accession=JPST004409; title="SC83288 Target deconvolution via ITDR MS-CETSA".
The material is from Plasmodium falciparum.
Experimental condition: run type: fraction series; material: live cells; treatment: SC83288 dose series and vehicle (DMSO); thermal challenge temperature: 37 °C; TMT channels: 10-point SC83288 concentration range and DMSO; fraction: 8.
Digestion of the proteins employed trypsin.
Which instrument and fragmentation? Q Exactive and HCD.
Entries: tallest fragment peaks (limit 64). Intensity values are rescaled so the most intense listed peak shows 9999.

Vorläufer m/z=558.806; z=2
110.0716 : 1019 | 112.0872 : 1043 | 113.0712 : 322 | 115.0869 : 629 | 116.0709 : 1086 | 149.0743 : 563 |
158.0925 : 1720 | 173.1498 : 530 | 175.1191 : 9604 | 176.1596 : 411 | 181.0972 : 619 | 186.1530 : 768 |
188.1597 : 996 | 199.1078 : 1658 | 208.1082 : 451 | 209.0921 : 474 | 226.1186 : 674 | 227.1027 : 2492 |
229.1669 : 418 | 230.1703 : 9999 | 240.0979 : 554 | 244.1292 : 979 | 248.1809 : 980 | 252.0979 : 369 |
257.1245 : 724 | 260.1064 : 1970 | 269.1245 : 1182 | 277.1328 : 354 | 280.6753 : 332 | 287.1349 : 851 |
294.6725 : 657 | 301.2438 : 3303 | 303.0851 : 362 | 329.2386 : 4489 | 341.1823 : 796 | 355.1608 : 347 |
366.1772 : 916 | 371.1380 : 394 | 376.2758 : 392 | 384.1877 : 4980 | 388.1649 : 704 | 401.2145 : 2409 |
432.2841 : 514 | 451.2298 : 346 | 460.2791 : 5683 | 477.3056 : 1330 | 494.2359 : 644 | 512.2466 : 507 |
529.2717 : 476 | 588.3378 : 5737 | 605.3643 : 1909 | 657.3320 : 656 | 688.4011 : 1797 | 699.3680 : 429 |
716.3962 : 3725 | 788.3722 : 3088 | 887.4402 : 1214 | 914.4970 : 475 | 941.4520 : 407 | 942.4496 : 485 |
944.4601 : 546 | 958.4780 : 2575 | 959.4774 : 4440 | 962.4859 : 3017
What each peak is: y1+ (175.1191); y3+ (401.2145); y4+ (529.2717); y5+ (657.3320); y6+ (788.3722); b1+ (329.2386); b2+ (460.2791); b3+ (588.3378); b4+ (716.3962); y1-NH3+ (158.0925); y2-NH3+ (287.1349); y3-NH3+ (384.1877); y4-NH3+ (512.2466); b4-NH3+ (699.3680); a1+ (301.2438); a2+ (432.2841); a4+ (688.4011); PE-CO internal (199.1078); PE-H2O internal (209.0921); QP internal (226.1186); PE internal (227.1027); QQ internal (257.1245); MQ internal (260.1064); QPE internal (355.1608); MQQ internal (388.1649); imm. R-NH3 (112.0872); cleaved tag (230.1703)
ID: (+229.16)-VMQQPER (prob. 98%)
Modified residues: a TMT 6/10/11-plex tag on the N-terminus | Formula: C44[13C]4H82N13[15N]O14S | Theoretical neutral mass: 1115.5960 Da | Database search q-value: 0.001 | From protein: RNA-binding protein musashi, putative (PF3D7_0916700, Q8I2Y5) | Position in protein: 280-286 | Organism: Plasmodium falciparum | Measured neutral mass: 1115.597 Da | Residues the ladder does not order: P5-E6